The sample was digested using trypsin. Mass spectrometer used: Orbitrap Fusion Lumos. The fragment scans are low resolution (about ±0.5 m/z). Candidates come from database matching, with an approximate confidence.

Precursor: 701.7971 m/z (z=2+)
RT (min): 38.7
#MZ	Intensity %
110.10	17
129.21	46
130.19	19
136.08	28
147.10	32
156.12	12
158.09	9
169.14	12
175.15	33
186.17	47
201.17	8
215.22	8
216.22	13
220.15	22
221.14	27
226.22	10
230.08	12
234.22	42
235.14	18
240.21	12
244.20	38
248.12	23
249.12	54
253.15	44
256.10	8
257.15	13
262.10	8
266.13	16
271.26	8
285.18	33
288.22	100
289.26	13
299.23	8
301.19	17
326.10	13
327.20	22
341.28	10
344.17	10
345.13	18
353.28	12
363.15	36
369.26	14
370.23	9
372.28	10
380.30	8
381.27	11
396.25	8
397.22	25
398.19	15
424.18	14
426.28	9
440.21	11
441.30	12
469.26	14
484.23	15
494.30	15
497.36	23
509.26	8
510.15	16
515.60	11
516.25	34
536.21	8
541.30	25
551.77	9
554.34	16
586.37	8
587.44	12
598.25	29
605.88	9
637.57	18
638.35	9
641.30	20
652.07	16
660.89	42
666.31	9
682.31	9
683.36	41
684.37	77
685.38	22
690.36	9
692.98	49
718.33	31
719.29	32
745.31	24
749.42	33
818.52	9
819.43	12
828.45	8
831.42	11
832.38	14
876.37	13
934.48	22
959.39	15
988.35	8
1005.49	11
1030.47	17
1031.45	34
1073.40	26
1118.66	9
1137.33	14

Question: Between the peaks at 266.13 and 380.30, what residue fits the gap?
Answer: The spacing comes out at 114.17. That corresponds to asparagine (N), residue mass 114.04.

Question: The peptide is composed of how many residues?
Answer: The peptide has 12 residues.

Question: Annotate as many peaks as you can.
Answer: y1 +K (147.10); y2 +S (234.22); y3 +Y (397.22); y4 +S (484.23); y5 +G (541.30); y6 +G (598.25); y7 +F (745.31); y8 +M (876.37); y10 +NM[Oxidation] (1137.33); b2 +QH (266.13); b3 +N (380.30); y1-H2O (129.21); b2-H2O (248.12); b2-NH3 (249.12); b3-NH3 (363.15); b4-H2O (509.26); b4-NH3 (510.15); b5-NH3 (641.30); b9-H2O (988.35); precursor-H2O^2+ (692.98); immonium H (110.10); immonium Y (136.08)

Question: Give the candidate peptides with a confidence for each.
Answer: QHNM[Oxidation]MFGGSYSK
Assignment confidence: highly likely, 90%
Other contenders: QHNMM[Oxidation]FGGSYSK (less likely, 5%)
These differ only in where the modification sits.